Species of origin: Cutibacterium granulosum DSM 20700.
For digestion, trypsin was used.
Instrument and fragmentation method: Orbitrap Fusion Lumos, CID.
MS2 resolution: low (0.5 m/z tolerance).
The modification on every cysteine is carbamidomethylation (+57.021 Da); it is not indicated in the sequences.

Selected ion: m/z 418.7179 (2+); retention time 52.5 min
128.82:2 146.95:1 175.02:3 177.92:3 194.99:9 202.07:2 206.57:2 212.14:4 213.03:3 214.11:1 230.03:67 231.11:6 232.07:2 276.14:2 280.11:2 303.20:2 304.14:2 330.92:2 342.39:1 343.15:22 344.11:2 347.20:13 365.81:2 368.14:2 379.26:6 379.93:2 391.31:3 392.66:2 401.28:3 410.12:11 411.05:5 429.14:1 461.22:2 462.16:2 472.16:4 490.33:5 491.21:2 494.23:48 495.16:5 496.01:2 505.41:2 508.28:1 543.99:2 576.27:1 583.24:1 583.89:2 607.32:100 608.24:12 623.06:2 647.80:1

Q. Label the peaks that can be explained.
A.
607.32,y5+
230.03,b2+
494.23,y4+
343.15,b3+
347.20,y3+
608.24,y5+ M+1
495.16,y4+ M+1
490.33,b4+
472.16,b4-H2O+
212.14,b2-H2O+
175.02,y1+
202.07,a2+
491.21,b4+ M+1

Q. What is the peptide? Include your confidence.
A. TQLFDGR
Posterior probability: 99%
Next best: none close

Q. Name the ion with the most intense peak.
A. Assignment for m/z 607.32: y5+, i.e. the last 5 residues (LFDGR), charge 1+.

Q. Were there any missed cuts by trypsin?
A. No missed cleavages.